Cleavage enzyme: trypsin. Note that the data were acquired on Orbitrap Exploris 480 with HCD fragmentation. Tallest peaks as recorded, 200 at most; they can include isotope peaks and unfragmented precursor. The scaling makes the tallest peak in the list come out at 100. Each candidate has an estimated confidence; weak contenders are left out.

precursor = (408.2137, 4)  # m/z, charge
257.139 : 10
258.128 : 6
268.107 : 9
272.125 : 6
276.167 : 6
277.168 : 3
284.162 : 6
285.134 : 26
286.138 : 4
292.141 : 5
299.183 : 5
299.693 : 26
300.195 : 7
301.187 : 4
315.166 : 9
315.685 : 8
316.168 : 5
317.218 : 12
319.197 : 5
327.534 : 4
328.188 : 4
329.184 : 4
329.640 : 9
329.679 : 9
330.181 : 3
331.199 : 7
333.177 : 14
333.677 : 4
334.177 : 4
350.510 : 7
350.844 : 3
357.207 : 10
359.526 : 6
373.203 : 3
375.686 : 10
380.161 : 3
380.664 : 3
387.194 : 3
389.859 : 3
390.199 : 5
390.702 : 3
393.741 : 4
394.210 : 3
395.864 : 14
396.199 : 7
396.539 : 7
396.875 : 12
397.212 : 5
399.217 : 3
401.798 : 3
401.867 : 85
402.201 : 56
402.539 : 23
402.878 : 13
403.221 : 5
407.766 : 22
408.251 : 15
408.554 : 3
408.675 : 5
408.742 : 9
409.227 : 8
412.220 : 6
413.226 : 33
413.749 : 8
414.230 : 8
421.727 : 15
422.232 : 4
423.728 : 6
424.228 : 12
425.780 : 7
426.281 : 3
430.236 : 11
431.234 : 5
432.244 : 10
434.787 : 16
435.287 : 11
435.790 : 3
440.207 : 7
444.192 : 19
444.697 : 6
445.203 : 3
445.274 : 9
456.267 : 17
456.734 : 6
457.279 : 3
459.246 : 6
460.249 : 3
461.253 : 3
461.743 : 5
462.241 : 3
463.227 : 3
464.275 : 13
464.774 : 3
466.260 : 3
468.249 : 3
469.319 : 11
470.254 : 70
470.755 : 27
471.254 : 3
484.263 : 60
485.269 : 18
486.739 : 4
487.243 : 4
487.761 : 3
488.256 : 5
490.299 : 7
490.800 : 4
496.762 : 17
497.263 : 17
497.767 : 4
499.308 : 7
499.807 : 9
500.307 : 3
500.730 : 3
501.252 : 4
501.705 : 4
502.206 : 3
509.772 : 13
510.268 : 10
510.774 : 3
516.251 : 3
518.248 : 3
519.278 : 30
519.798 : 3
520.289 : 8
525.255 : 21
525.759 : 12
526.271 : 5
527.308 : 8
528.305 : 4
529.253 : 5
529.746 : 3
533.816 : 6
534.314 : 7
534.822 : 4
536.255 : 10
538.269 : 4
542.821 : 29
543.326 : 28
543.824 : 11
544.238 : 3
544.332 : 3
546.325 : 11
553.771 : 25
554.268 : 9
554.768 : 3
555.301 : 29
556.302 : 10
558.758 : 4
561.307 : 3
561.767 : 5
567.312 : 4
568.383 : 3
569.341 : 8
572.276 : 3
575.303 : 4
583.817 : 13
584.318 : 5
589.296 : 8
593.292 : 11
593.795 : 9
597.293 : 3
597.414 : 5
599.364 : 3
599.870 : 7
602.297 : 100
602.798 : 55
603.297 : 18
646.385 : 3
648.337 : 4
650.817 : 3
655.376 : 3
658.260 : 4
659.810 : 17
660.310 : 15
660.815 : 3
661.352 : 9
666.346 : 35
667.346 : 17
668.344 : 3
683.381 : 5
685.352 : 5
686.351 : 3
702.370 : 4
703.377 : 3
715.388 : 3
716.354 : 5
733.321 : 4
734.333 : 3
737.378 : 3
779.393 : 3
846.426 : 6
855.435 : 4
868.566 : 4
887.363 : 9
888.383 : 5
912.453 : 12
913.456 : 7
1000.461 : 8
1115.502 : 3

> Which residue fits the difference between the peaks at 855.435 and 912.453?
gap=57.018; residue=glycine (G); residue mass=57.021

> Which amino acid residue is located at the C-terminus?
K, lysine.

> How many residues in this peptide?
Number of residues: 17.

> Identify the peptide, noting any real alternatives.
VVIDPGHGGHDTGAIGK
Confidence: 0.99

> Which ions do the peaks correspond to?
602.297 y13²⁺, 401.867 y13³⁺, 402.201 y13³⁺ M+1, 602.798 y13²⁺ M+1, 553.771 y12²⁺, 402.539 y13³⁺ M+2, 525.255 y11²⁺, 603.297 y13²⁺ M+2, 659.810 y14²⁺, 660.310 y14²⁺ M+1, 395.864 b12³⁺, 912.453 y10, 317.218 y3, 525.759 y11²⁺ M+1, 546.325 y6, 593.292 b12²⁺, 554.268 y12²⁺ M+1, 661.352 y7, 593.795 b12²⁺ M+1, 445.274 y5, 440.207 y14³⁺, 350.510 y11³⁺, 396.199 b12³⁺ M+1, 913.456 y10 M+1, 456.734 y10²⁺, 716.354 y15²⁺, 292.141 int(PGH), 855.435 y9, 328.188 int(VID), 350.844 y11³⁺ M+1, 516.251 y11-H2O²⁺, 554.768 y12²⁺ M+2, 660.815 y14²⁺ M+2

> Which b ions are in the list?
b12.

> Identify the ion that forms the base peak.
The annotation at m/z 602.297 is y13²⁺, which stands for the last 13 residues (PGHGGHDTGAIGK), charge 2+.

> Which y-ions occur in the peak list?
y3, y5, y6, y7, y9, y10, y11, y12, y13, y14 and y15.

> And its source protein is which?
N-acetylmuramoyl-L-alanine amidase (MXAN_3886, Q1D5K7), residues 376 to 392.